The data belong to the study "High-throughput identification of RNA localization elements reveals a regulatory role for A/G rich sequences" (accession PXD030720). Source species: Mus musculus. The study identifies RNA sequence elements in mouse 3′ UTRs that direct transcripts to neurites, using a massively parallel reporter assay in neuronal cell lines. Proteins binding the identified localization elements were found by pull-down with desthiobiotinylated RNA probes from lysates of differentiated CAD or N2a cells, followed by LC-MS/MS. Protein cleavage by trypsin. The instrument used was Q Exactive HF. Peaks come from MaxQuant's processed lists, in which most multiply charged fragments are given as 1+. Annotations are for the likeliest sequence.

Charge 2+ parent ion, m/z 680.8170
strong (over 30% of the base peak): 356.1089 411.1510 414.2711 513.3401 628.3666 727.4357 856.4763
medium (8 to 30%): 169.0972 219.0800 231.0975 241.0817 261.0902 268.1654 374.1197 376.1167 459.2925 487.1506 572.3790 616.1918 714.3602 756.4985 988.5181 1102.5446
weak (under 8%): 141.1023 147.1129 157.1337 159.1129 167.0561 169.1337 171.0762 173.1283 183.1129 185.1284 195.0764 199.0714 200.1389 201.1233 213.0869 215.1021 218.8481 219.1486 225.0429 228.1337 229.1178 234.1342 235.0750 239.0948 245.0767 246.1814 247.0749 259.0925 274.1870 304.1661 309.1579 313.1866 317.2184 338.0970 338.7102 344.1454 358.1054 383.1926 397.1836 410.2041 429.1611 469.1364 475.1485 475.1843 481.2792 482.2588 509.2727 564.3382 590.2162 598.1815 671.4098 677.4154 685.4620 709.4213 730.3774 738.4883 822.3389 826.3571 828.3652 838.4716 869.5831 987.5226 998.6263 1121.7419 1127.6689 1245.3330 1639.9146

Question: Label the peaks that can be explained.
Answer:
141.1023,PA-CO internal
147.1129,y1
169.0972,PA internal
201.1233,EV-CO internal
215.1021,VD internal
219.0800,DM-CO internal
229.1178,EV internal
231.0975,a2
241.0817,b2-H2O
245.0767,ED internal
246.1814,y2
247.0749,DM internal
259.0925,b2
261.0902,ME internal
268.1654,VPA internal
317.2184,y3
344.1454,EVD internal
356.1089,b3-H2O
358.1054,EDM-H2O internal
374.1197,b3
376.1167,EDM internal
383.1926,DVPA internal
414.2711,y4
475.1843,DMEV internal
487.1506,b4-H2O
513.3401,y5
616.1918,b5-H2O
628.3666,y6
709.4213,y7-H2O
727.4357,y7
838.4716,y8-H2O
856.4763,y8
987.5226,y9
988.5181,y9 M+1
1102.5446,y10

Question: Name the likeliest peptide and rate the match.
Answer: EEDMEVDVPAVK (0.99)

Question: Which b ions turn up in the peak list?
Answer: b2 and b3.

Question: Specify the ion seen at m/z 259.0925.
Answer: m/z 259.0925 represents b2, namely the first 2 residues (EE), charge 1+.

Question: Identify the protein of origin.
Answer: DNA-directed RNA polymerase III subunit RPC4 (Polr3d, Q91WD1), residues 207 to 218.